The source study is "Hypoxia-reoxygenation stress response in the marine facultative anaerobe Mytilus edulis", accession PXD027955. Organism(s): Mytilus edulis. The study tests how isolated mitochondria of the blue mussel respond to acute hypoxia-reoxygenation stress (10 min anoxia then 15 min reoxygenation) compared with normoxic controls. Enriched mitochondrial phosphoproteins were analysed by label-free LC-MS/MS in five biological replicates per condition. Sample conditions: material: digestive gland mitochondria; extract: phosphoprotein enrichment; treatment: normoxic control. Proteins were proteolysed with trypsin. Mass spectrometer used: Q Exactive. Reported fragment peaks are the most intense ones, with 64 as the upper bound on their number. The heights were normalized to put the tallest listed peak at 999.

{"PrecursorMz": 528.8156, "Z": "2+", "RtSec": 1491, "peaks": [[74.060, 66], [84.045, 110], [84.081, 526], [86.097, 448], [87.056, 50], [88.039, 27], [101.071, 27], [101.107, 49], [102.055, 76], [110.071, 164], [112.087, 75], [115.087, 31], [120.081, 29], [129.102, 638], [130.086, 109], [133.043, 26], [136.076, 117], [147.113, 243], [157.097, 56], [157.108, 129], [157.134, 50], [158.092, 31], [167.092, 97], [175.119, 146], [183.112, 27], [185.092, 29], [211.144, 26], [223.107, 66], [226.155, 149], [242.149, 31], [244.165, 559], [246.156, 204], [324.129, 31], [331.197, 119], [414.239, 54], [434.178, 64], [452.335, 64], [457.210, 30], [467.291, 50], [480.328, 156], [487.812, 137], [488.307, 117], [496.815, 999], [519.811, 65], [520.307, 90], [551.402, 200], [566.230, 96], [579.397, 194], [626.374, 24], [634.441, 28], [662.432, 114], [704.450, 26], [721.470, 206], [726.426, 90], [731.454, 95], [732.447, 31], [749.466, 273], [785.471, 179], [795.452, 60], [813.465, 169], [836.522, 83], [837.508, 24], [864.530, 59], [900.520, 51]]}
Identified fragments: {"84.081": "immonium K-NH3", "86.097": "immonium L/I", "101.107": "immonium K", "112.087": "immonium R-NH3", "129.102": "y1-H2O", "130.086": "y1-NH3", "147.113": "y1", "226.155": "y2-H2O", "244.165": "y2", "331.197": "y3", "452.335": "a4", "480.328": "b4", "496.815": "precursor-CH4SO(2+)", "519.811": "precursor-H2O(2+)", "520.307": "precursor-NH3(2+)", "551.402": "a5", "579.397": "b5", "662.432": "b6-CH4SO", "726.426": "b6", "749.466": "b7-CH4SO", "785.471": "a7", "795.452": "b7-H2O", "813.465": "b7", "836.522": "y8-CH4SO", "900.520": "y8"}
Hits:
* RPLIVM(ox)SPK (confidence 99%)
Formula: C47H85N13O12S
Error: +0.5 ppm
Bond coverage: 6 of 8
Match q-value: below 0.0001
Taxon: Mytilus edulis